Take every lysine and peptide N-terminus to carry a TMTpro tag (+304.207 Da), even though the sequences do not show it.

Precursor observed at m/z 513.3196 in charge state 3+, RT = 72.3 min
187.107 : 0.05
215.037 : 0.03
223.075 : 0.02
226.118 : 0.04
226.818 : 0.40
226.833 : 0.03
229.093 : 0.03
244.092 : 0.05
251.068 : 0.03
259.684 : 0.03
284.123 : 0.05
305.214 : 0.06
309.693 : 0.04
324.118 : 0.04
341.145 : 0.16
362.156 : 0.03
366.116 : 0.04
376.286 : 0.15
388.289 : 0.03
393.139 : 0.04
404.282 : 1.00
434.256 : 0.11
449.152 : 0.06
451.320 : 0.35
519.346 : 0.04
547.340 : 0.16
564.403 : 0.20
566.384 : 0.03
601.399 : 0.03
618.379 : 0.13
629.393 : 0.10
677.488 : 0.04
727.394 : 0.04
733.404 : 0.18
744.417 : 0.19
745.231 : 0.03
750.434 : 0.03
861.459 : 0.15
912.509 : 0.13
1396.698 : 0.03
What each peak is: y1 +K at 451.320, y2 +L at 564.403, y3 +L at 677.488, b1 +E at 434.256, b2 +I at 547.340, b3 +A at 618.379, b4 +D at 733.404, b5 +Q at 861.459, a2 at 519.346, intact tag at 305.214
Call: EIADQLLK, tentative, 50% / EIADQILK, tentative, 50%
Leucine and isoleucine cannot be told apart here.

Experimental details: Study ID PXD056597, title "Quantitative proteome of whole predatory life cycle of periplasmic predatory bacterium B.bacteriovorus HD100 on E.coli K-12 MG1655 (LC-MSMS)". The sample was sourced from Bdellovibrio bacteriovorus HD100. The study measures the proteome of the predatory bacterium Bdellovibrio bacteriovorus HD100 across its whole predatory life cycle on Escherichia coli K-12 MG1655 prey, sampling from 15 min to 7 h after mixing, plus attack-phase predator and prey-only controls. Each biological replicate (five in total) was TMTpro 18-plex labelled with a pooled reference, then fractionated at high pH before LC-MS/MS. Digestion was done with trypsin. The experiment used Orbitrap Fusion Lumos as its mass spectrometer.